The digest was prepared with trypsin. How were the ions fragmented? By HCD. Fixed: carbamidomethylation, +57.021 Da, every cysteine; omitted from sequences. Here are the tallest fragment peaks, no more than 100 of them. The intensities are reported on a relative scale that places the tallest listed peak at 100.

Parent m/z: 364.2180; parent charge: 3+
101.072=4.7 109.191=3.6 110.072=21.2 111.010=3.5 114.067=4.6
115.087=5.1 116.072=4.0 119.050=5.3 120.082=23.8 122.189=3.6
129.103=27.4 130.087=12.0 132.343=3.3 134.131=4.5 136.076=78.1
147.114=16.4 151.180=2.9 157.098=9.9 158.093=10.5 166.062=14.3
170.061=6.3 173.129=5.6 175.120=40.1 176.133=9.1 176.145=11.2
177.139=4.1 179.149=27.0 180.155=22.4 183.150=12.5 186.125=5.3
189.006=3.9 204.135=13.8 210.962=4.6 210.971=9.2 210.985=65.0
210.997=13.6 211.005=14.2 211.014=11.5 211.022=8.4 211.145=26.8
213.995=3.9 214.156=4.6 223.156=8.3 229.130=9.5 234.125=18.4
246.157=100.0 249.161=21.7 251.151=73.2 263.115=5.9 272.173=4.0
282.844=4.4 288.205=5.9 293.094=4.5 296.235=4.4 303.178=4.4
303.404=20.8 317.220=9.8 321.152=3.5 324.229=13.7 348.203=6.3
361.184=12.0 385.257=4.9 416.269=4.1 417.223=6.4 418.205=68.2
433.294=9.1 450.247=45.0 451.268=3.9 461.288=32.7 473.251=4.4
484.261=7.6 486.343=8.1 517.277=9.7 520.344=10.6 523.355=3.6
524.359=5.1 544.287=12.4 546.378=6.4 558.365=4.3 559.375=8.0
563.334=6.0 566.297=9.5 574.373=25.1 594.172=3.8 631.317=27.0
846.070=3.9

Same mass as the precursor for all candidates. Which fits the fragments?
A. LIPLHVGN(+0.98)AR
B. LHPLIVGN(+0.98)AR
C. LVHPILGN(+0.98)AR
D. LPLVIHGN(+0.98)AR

LHPLIVGN(+0.98)AR, option B.

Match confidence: 99%
Peak labels: 110.072 -> immonium H; 158.093 -> y1-NH3; 175.120 -> y1; 223.156 -> a2; 229.130 -> y2-NH3; 246.157 -> y2; 251.151 -> b2; 324.229 -> int(PLI); 348.203 -> b3; 361.184 -> y3; 418.205 -> y4; 433.294 -> a4; 461.288 -> b4; 517.277 -> y5; 546.378 -> a5; 574.373 -> b5